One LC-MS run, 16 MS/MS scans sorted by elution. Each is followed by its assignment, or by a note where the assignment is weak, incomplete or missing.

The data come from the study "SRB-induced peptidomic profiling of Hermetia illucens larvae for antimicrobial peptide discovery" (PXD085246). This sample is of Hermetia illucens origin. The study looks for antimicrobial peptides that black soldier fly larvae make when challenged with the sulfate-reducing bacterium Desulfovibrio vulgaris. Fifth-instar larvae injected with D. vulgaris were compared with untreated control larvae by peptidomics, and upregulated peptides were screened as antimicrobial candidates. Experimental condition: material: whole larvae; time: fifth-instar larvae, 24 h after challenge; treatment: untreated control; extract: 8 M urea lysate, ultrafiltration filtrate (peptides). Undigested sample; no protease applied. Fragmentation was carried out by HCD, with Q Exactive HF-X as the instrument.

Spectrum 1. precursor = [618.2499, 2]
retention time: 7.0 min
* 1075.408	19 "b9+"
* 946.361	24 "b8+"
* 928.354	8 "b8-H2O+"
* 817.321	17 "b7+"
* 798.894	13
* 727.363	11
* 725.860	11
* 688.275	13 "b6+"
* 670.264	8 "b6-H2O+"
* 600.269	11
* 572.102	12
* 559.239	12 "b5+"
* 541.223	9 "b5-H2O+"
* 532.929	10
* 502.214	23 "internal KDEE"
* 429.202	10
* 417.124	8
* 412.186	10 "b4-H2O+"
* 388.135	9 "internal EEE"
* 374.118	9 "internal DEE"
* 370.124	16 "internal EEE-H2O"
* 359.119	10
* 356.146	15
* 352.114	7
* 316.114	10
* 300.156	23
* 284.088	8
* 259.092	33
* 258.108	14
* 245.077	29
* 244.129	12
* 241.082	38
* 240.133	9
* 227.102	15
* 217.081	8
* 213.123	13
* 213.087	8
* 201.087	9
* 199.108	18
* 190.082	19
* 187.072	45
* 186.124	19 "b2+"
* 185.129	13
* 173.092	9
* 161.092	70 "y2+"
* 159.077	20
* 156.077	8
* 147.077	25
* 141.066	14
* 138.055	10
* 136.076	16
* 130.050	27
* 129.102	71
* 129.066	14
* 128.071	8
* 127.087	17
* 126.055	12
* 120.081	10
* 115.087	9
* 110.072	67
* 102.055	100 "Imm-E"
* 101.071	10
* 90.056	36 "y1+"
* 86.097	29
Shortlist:
1) GKDEEEEEEAA (99%)
Matched intensity: 33%
Bonds covered: 7 of 10
Organism: Hermetia illucens
Measured neutral mass: 1234.485 Da
Order not fixed by the main ion series: G1-K2, D3-E5

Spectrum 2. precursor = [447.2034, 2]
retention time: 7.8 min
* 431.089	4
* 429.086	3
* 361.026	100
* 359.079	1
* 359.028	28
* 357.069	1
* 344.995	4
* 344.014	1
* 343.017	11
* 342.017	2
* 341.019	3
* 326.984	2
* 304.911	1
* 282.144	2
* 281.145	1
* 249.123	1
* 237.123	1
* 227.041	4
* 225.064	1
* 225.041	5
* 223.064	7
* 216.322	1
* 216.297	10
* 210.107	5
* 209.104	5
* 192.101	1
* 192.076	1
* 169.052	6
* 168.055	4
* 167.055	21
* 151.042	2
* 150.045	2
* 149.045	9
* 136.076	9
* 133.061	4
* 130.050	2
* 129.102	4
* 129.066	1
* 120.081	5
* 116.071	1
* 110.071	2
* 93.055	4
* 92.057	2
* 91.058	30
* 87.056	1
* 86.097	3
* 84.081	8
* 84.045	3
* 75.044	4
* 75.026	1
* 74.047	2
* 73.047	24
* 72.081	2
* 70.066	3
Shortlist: no confident match
Measured neutral mass: 892.392 Da

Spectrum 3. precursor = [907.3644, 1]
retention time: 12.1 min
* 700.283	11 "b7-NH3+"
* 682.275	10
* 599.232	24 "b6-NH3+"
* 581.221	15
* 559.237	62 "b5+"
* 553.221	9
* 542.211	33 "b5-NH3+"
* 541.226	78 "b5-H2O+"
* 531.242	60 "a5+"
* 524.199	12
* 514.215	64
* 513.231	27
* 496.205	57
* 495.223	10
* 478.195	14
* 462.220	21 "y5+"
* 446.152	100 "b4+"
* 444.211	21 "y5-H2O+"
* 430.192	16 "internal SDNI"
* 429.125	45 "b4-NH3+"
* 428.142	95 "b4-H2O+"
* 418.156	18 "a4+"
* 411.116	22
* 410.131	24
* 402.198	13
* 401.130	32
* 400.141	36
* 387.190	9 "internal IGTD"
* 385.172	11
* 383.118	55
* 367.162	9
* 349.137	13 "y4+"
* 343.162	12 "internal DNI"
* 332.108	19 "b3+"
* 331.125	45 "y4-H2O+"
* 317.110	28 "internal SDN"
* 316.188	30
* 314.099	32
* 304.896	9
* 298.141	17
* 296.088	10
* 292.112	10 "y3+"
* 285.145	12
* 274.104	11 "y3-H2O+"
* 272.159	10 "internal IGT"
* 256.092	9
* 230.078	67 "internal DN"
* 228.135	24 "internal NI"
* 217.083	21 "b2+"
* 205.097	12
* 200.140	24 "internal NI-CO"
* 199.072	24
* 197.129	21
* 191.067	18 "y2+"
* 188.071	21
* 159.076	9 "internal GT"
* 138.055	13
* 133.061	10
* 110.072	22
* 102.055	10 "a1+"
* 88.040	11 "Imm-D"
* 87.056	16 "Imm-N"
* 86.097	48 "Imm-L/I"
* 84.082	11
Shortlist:
1) ESDNIGTDG (98%)
Matched intensity: 59%
Bonds covered: 6 of 8
Measured neutral mass: 906.357 Da
Order not fixed by the main ion series: E1-S2, D8-G9

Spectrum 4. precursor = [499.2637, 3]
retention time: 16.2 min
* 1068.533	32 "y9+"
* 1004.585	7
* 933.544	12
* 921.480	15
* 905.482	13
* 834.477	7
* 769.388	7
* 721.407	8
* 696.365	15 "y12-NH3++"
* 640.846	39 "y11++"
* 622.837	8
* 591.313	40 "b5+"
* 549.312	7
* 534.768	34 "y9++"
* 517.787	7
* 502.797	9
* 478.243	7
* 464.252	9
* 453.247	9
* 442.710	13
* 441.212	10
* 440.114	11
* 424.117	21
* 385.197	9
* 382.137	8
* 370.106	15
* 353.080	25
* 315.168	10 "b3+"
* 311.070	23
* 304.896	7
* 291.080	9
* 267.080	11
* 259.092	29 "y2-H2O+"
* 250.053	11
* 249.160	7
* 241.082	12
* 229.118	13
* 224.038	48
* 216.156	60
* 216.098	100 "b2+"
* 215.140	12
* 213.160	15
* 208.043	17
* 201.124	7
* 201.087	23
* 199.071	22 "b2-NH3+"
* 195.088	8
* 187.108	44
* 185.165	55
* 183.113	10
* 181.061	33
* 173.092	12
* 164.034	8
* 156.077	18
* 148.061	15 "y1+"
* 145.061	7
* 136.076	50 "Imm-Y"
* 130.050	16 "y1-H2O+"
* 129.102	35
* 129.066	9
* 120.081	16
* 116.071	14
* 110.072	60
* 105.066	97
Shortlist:
1) SQVIYTRATKAEE (90%)
Matched intensity: 30%
Bonds covered: 5 of 12
Organism: Hermetia illucens
Measured neutral mass: 1494.769 Da
Order not fixed by the main ion series: S1-Q2, T6-E12

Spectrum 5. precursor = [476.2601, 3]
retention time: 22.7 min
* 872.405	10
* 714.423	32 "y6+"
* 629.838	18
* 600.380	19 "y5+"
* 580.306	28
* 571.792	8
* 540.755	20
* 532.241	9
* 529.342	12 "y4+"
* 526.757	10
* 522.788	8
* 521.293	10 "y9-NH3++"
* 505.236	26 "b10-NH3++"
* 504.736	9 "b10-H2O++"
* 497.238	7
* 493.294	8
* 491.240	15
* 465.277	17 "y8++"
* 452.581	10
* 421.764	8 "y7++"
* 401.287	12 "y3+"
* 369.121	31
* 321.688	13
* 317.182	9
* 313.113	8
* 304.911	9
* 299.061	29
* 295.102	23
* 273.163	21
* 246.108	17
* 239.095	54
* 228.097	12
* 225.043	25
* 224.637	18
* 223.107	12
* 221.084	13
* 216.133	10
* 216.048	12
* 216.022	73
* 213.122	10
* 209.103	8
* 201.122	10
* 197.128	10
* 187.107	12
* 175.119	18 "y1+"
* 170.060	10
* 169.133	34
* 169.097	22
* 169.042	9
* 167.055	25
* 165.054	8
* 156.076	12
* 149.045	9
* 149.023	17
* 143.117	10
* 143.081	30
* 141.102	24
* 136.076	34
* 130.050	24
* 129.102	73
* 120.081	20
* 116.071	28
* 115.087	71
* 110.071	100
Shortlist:
1) GPVDESKNAQILR (90%)
Matched intensity: 12%
Bonds covered: 7 of 12
Organism: Hermetia illucens
Measured neutral mass: 1425.758 Da
Order not fixed by the main ion series: G1-E5

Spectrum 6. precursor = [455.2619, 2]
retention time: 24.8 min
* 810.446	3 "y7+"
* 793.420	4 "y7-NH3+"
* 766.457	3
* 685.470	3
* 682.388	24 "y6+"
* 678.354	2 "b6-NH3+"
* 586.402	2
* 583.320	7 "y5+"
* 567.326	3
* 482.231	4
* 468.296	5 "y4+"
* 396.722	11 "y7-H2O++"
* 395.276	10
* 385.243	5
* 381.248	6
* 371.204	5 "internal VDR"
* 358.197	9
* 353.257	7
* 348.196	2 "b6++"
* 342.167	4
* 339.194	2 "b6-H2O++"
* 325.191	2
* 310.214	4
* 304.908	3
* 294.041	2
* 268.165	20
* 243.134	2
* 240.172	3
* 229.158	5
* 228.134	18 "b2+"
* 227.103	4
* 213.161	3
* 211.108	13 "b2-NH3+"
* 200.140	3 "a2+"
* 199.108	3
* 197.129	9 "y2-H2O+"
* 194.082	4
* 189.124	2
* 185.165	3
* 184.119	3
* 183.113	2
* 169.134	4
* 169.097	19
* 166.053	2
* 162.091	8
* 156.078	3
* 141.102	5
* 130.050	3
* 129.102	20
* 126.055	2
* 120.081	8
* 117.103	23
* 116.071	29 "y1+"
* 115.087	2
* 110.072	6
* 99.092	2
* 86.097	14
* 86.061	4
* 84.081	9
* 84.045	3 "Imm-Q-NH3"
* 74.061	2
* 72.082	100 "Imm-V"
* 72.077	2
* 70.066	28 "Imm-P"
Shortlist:
1) VQVDRPVP (98%)
Matched intensity: 51%
Bonds covered: 6 of 7
Measured neutral mass: 908.509 Da
Order not fixed by the main ion series: R5-P6

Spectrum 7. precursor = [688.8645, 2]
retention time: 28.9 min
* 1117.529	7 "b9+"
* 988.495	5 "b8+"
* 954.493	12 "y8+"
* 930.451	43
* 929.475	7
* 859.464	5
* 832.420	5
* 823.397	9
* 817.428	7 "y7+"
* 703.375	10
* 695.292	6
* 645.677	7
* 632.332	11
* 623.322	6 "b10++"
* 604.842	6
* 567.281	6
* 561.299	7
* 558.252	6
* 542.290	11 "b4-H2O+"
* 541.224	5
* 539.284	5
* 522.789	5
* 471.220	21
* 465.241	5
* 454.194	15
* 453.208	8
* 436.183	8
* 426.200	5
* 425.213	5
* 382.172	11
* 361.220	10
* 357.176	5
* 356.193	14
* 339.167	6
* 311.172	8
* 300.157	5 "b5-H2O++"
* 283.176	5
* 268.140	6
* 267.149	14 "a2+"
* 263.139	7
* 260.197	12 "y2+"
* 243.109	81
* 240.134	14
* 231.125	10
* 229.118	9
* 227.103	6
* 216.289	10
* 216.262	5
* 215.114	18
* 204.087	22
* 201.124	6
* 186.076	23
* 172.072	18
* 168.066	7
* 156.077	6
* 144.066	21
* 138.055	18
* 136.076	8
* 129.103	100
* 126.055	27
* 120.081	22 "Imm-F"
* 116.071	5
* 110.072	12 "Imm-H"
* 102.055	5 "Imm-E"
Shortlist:
1) FFKHGLEEEKL (90%)
Matched intensity: 15%
Bonds covered: 5 of 10
Organism: Hermetia illucens
Measured neutral mass: 1375.714 Da
Order not fixed by the main ion series: F1-K3, G5-E8

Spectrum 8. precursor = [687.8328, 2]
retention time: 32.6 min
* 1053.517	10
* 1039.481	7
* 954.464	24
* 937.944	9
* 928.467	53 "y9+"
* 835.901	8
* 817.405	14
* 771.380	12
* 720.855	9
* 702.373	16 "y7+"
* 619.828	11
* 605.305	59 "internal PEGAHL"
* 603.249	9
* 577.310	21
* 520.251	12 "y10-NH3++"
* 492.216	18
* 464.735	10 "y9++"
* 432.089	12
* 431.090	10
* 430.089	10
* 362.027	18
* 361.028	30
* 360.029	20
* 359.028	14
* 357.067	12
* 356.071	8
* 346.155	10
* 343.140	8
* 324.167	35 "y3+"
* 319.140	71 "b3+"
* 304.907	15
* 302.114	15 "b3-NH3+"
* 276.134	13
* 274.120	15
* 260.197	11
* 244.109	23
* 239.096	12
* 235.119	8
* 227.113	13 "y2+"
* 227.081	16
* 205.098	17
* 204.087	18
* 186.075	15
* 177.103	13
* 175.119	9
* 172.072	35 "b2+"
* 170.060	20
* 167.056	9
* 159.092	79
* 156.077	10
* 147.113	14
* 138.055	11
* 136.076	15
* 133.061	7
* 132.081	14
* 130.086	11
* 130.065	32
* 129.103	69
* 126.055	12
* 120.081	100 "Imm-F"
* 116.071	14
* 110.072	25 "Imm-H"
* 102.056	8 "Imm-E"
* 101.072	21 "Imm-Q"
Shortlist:
1) NGFQPEGAHLPHA (90%)
Matched intensity: 37%
Bonds covered: 6 of 12
Measured neutral mass: 1373.651 Da
Order not fixed by the main ion series: N1-G2, P5-E6, G7-L10, H12-A13

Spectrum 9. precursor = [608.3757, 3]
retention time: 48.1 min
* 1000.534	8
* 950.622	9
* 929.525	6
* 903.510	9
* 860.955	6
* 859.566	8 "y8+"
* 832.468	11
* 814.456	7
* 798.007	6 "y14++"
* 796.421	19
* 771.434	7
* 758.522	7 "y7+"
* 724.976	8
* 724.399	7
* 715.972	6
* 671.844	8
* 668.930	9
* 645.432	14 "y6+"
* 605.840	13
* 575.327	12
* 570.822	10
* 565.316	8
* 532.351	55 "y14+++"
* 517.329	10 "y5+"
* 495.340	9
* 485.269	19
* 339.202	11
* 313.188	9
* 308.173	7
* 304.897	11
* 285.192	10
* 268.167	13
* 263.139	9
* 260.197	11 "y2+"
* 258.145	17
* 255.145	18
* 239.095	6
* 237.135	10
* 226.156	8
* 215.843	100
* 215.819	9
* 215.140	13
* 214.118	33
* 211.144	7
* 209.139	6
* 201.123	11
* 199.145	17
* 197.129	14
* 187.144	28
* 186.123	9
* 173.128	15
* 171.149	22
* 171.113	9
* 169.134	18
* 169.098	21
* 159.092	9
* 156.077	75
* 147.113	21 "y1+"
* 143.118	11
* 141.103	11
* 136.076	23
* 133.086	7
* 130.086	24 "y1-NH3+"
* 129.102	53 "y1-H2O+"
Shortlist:
1) [Acetyl]-ADPRLKQLTIKTGVLK (90%)
Matched intensity: 21%
Bonds covered: 7 of 15
Organism: Hermetia illucens
Measured neutral mass: 1822.105 Da
Order not fixed by the main ion series: A1-D2, P3-L8, T12-V14

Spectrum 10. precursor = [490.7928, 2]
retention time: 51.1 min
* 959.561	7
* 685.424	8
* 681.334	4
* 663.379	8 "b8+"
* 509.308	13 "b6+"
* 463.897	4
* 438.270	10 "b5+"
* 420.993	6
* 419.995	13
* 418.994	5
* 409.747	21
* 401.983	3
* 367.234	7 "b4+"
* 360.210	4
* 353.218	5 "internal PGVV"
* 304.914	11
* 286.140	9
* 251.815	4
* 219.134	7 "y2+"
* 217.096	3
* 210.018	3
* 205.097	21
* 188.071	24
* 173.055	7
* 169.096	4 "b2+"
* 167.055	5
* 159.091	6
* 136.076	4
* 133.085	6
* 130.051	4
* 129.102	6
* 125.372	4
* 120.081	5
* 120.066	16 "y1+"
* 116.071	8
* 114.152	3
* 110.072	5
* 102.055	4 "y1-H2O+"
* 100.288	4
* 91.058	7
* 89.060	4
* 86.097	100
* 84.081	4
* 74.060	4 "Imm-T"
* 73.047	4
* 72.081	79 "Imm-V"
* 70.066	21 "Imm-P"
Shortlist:
1) APVVAAPGVVT (98%)
Matched intensity: 35%
Bonds covered: 7 of 10
Organism: Hermetia illucens
Measured neutral mass: 979.571 Da
Order not fixed by the main ion series: A1-P2, P7-G8

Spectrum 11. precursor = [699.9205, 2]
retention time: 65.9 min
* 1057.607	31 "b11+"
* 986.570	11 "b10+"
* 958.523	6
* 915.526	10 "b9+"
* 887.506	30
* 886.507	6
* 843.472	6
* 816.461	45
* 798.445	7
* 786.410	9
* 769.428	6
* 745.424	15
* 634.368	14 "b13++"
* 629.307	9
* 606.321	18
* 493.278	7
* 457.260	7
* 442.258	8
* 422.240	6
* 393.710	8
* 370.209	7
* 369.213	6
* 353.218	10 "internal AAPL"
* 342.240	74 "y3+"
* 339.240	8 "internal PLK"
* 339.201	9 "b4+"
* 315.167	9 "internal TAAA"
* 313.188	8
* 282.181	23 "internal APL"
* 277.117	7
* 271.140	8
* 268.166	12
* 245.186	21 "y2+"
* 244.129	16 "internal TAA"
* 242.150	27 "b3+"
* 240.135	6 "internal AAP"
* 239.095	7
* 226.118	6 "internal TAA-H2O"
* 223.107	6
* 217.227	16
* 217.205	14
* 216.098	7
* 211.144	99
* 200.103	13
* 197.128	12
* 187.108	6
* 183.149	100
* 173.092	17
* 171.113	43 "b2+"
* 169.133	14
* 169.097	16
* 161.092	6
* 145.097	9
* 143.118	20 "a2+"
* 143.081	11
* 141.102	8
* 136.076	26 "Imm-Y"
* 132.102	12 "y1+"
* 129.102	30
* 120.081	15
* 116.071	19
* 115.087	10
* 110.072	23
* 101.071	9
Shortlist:
1) VAAPLKYTAAAPLL (95%)
Matched intensity: 35%
Bonds covered: 8 of 13
Organism: Hermetia illucens
Measured neutral mass: 1397.826 Da
Order not fixed by the main ion series: V1-A2, L5-A9

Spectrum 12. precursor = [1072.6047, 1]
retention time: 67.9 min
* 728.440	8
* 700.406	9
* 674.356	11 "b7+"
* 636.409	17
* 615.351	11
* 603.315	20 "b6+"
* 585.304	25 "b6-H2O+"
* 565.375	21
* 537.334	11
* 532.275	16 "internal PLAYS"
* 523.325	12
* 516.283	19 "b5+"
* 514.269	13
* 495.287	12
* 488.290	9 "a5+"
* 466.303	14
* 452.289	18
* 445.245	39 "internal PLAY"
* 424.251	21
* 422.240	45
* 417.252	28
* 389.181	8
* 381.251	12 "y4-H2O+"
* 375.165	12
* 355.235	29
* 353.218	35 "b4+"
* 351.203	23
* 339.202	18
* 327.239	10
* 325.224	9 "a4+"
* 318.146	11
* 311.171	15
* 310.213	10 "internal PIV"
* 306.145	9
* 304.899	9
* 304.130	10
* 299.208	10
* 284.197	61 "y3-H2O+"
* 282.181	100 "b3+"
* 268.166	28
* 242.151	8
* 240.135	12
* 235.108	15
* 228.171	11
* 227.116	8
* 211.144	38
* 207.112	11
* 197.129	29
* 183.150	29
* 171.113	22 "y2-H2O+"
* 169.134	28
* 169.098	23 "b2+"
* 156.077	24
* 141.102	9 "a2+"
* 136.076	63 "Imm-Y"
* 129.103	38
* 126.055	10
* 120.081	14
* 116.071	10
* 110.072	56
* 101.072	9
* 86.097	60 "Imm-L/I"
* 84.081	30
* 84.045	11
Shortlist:
1) APLAYSAPIVA (60%)
2) APLAYSAPVLA (15%)
3) PLAYSAPVLAA (10%)
The evidence is split between these peptides.
Measured neutral mass: 1071.597 Da

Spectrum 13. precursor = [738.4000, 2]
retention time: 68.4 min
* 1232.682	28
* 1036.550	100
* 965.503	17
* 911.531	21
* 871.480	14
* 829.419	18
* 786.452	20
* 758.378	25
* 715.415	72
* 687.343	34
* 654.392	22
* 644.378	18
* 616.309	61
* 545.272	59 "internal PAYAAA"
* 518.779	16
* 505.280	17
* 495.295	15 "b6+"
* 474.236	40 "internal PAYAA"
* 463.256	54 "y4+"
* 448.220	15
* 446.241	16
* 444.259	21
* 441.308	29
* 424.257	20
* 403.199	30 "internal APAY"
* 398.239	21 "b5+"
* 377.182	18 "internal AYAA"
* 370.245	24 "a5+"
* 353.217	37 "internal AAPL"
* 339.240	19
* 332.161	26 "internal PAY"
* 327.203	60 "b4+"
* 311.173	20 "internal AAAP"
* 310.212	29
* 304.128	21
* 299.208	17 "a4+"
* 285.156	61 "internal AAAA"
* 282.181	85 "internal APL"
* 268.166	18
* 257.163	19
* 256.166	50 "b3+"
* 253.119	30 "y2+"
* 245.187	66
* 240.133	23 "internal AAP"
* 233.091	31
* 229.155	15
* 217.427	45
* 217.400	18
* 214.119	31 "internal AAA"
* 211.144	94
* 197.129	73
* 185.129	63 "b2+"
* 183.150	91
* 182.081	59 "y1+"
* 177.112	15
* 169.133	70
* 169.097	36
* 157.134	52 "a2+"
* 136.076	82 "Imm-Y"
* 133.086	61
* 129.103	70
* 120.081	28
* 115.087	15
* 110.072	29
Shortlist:
1) AIAAAPAYAAAAPLAY (99%)
Matched intensity: 40%
Bonds covered: 8 of 15
Measured neutral mass: 1474.785 Da
Order not fixed by the main ion series: A1-I2, A7-A12, P13-L14

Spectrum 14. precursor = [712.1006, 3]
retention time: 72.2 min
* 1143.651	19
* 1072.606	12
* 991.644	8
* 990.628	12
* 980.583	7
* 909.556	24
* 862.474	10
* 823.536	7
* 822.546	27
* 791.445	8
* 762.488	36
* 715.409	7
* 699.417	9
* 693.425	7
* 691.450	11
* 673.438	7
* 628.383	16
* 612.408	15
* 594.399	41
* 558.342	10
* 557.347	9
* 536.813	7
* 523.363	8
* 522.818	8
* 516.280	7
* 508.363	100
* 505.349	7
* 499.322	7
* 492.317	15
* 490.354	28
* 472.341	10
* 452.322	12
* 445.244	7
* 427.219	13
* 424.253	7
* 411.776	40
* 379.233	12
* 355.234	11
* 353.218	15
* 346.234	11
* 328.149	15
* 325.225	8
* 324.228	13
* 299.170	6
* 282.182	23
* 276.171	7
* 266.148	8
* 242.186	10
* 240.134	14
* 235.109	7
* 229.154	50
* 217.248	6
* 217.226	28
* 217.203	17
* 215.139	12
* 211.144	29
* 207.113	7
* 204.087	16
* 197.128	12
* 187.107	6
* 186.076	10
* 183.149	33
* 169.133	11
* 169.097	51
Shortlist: no reliable match
Measured neutral mass: 2133.280 Da

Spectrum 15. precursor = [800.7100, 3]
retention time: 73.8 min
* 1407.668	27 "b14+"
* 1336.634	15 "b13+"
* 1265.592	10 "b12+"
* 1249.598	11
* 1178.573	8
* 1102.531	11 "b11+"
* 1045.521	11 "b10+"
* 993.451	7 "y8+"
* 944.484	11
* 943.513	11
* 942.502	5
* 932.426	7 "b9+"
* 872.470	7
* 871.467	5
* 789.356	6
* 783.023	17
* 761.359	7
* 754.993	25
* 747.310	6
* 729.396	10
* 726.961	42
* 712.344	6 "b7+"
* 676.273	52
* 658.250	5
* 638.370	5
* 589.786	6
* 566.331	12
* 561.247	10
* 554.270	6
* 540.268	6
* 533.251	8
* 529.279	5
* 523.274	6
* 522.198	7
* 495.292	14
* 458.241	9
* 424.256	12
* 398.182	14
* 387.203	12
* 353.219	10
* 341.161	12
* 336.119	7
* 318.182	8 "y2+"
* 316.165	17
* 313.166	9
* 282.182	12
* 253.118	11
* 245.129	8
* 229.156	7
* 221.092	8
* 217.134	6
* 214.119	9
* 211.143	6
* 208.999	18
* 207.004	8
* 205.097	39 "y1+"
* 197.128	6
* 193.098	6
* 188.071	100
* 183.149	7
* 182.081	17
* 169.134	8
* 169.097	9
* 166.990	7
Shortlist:
1) SAPVYGHGYLGYAAPGWGYDIW (90%)
Matched intensity: 17%
Bonds covered: 9 of 21
Organism: Hermetia illucens
Measured neutral mass: 2399.108 Da
Order not fixed by the main ion series: S1-H7, G8-Y9, P15-D20

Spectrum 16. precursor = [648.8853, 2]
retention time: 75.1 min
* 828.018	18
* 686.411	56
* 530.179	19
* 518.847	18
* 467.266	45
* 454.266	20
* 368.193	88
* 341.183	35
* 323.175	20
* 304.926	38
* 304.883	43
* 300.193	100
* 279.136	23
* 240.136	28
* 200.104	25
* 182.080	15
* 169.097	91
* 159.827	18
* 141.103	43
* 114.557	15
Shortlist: no confident match
Measured neutral mass: 1295.756 Da